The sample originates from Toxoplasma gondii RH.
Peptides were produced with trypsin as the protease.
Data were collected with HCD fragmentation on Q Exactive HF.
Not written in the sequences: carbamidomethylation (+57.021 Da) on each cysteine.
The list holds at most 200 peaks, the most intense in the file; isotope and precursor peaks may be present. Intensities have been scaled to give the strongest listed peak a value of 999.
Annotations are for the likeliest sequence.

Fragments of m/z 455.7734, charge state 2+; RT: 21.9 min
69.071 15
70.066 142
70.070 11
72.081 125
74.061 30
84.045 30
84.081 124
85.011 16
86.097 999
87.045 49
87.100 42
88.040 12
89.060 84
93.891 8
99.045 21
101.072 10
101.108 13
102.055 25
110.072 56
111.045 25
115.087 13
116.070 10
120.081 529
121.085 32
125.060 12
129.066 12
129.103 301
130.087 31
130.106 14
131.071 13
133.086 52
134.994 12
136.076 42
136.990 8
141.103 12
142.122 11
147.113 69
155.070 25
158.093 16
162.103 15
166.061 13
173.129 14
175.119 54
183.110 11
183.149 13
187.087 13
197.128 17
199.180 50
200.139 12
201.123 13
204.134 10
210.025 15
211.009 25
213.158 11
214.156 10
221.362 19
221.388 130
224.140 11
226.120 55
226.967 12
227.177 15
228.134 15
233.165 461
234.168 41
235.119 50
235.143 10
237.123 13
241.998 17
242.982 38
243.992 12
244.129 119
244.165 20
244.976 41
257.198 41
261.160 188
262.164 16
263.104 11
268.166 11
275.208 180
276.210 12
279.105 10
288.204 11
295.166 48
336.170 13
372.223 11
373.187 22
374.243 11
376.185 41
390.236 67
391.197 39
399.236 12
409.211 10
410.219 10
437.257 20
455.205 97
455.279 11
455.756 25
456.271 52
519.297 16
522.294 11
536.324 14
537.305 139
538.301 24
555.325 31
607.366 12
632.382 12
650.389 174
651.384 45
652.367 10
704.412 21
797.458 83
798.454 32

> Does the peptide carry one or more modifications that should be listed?
None.

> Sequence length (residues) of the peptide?
It contains 7 residues.

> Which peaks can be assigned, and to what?
84.081 imm K-NH3, 86.097 imm L/I, 87.100 imm L/I M+1, 88.040 imm D, 101.108 imm K, 120.081 imm F, 121.085 imm F M+1, 129.103 y1-H2O, 130.087 y1-NH3, 130.106 y1-H2O M+1, 147.113 y1, 233.165 a2, 234.168 a2 M+1, 244.129 internal DK, 257.198 y2-H2O, 261.160 b2, 262.164 b2 M+1, 263.104 internal FD, 275.208 y2, 276.210 y2 M+1, 372.223 y3-H2O, 374.243 b3, 376.185 internal IFD, 390.236 y3, 391.197 internal FDK, 399.236 y6^2+, 519.297 y4-H2O, 537.305 y4, 632.382 y5-H2O, 650.389 y5, 797.458 y6, 798.454 y6 M+1

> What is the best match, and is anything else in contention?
{"LFIFDKK": 0.99}

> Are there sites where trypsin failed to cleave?
The number of missed sites is 1: after K6.

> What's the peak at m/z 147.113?
Peak at m/z 147.113, assigned y1: the last residue (K), charge 1+.

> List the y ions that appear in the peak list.
y1, y2, y3, y4, y5 and y6.

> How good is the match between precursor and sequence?
Using the theoretical m/z of 455.7735, one obtains an error of -0.2 ppm.